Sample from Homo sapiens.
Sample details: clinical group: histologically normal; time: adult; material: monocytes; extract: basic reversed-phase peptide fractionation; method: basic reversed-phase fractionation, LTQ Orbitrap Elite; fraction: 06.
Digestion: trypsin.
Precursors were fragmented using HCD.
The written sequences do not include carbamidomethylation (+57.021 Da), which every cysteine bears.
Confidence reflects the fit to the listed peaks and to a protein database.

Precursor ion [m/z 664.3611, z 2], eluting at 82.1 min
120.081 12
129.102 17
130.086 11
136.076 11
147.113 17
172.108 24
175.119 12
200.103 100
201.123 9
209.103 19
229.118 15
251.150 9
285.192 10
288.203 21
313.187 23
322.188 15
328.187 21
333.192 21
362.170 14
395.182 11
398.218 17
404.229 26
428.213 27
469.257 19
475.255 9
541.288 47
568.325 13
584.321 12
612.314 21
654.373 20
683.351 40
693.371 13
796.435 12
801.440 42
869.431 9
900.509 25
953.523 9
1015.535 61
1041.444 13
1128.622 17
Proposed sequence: [Carbamyl]-GVIDVFLHAWK, probability 99%
Mods: carbamylation on the N-terminus
Theoretical neutral mass: 1326.7085 Da
Share of listed intensity explained: 78%
Organism: Homo sapiens
Residues whose order the peaks leave open: G1-V2
Peak annotations: y(1) +K (147.113); y(2) +W (333.192); y(3) +A (404.229); y(4) +H (541.288); y(5) +L (654.373); y(6) +F (801.440); y(7) +V (900.509); y(8) +D (1015.535); y(9) +I (1128.622); b(2) +[Carbamyl]-GV (200.103); b(3) +I (313.187); b(4) +D (428.213); y(1)-H2O (129.102); y(1)-NH3 (130.086); a(2) (172.108); a(3) (285.192); int(ID-CO) (201.123); int(HA) (209.103); int(ID) (229.118); int(LH) (251.150); int(LHA) (322.188); int(VID) (328.187); int(DVF) (362.170); int(HAW) (395.182); int(FLH) (398.218); int(FLHA) (469.257); int(IDVF) (475.255); F immonium (120.081)